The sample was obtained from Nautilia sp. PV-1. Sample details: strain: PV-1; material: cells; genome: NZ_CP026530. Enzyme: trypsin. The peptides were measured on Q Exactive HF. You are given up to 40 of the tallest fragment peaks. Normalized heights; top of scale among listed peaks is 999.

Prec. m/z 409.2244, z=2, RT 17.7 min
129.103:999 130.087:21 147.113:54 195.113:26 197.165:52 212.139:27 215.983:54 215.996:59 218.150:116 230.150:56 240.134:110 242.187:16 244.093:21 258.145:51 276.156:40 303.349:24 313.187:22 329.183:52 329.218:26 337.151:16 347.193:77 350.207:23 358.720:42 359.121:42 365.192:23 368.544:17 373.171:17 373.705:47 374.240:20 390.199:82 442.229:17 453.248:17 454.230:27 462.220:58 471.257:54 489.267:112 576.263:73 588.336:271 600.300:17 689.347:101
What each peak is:
- 218.150: y2 +KA
- 347.193: y3 +E
- 462.220: y4 +D
- 576.263: y5 +N
- 689.347: y6 +L
- 242.187: b2 +KL
- 471.257: b4 +ND
- 600.300: b5 +E
- 329.183: y3-H2O
- 453.248: b4-H2O
- 454.230: b4-NH3
- 359.121: int NDE
- 373.171: int DEK
Match: KLNDEKA (secure, 99%)
Mods: none; Calculated monoisotopic mass: 816.4341 Da; Error: +0.1 ppm; Bonds covered: 5 of 6; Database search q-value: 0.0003; Source protein: Sec translocon accessory complex subunit YajC (yajC, B9L683); Position in protein: 96-102; Observed mass: 816.434 Da
Probably co-isolated: TKVVNEK (2+), giving y1 147.113, b2 230.150, y2 276.156, b3 329.218, y3 390.199, y4 489.267, y5 588.336